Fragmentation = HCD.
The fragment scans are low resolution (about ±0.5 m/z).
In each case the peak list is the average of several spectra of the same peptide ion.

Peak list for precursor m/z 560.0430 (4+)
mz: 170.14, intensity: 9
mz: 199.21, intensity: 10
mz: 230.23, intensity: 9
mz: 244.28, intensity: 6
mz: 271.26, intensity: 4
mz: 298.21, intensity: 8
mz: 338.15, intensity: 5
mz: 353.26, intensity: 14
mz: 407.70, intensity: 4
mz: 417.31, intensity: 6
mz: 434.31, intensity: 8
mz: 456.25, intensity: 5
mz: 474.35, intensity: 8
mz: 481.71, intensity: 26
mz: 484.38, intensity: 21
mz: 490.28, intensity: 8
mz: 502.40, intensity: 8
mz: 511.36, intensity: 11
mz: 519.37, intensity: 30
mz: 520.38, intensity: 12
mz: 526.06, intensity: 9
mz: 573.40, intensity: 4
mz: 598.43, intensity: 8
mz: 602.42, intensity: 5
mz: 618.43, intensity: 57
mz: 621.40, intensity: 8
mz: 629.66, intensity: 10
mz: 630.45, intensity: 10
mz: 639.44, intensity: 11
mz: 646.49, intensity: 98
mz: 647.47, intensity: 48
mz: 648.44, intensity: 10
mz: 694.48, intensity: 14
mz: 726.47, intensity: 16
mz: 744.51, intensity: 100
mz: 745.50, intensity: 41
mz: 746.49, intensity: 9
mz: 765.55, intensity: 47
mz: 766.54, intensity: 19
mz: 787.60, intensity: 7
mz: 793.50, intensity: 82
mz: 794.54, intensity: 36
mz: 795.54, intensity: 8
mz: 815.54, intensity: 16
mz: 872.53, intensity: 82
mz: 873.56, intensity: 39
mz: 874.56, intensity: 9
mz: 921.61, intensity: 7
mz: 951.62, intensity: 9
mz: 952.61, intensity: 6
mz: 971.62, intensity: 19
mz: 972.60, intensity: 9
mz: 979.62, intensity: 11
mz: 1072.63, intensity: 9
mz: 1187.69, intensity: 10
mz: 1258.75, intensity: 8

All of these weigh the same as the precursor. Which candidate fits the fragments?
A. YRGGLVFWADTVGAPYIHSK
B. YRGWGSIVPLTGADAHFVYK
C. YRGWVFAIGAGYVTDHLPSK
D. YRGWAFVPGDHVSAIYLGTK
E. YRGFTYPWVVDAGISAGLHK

A - YRGGLVFWADTVGAPYIHSK.

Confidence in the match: very high
Matched peaks:
484.38,y4
647.47,y5
744.51,y6
815.54,y7
872.53,y8
971.62,y9
1072.63,y10
1187.69,y11
1258.75,y12
602.42,y16^3+
434.31,b4
646.49,b6
793.50,b7
979.62,b8
490.28,b8^2+
526.06,b9^2+
353.26,y3-H2O
726.47,y6-H2O
417.31,b4-NH3
519.37,a5
618.43,a6
765.55,a7
951.62,a8
648.44,y5 M+1
745.50,y6 M+1
794.54,b7 M+1
873.56,y8 M+1
972.60,y9 M+1